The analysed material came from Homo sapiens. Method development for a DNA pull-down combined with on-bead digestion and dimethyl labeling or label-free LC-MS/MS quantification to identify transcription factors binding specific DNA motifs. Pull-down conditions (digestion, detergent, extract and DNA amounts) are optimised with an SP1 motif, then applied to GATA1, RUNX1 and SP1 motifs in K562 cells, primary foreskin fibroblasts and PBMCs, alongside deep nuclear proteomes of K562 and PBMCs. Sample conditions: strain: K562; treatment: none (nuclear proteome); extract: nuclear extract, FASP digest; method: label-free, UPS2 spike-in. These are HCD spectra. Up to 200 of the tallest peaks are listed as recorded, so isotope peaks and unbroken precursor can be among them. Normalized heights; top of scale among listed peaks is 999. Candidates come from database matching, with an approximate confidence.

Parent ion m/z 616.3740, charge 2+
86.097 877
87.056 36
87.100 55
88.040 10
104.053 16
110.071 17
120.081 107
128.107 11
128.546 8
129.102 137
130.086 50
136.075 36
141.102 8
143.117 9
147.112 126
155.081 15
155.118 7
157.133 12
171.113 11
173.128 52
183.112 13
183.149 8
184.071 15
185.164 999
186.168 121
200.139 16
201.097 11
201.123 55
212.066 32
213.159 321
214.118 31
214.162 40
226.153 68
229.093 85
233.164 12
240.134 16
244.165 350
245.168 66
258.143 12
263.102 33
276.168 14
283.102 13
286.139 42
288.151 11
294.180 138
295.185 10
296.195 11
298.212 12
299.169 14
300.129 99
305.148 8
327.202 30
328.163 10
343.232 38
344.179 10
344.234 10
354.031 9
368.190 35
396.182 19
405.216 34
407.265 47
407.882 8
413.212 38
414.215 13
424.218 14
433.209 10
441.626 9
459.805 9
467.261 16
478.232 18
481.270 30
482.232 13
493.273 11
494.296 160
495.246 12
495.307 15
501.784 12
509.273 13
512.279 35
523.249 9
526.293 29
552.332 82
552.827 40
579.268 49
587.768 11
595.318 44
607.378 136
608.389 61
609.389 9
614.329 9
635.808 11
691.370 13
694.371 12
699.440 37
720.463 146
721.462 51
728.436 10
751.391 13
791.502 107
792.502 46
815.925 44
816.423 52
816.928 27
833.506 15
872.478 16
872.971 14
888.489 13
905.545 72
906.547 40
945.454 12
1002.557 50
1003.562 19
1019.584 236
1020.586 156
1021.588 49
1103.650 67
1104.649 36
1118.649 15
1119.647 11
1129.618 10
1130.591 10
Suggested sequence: LVNNALLSIFK [99%]
Modified residues: none | Calculated monoisotopic mass: 1230.7336 Da | Source protein: Apoptosis inhibitor 5 (API5, Q9BZZ5) | Species: Homo sapiens | Observed mass: 1230.733 Da | Order not fixed by the main ion series: none
Matched peaks:
86.097,immonium L/I
87.056,immonium N
87.100,immonium L/I iso1
120.081,immonium F
129.102,y1-H2O
130.086,y1-NH3
147.112,y1
173.128,internal-LS-CO
183.112,internal-LS-H2O
185.164,a2
186.168,a2 iso1
201.097,internal-NN-CO
201.123,internal-LS
213.159,b2
214.118,internal-VN
214.162,b2 iso1
229.093,internal-NN
276.168,y2-H2O
294.180,y2
295.185,y2 iso1
298.212,internal-ALL
299.169,internal-NAL
300.129,internal-NNA
327.202,b3
328.163,internal-VNN
407.265,y3
413.212,internal-NNAL
414.215,internal-NNAL iso1
424.218,b4-NH3
494.296,y4
501.784,y9-NH3²⁺
512.279,b5
607.378,y5
720.463,y6
721.462,y6 iso1
791.502,y7
792.502,y7 iso1
905.545,y8
906.547,y8 iso1
1002.557,y9-NH3
1003.562,y9-NH3 iso1
1019.584,y9
1020.586,y9 iso1
1021.588,y9 iso2
1118.649,y10
1119.647,y10 iso1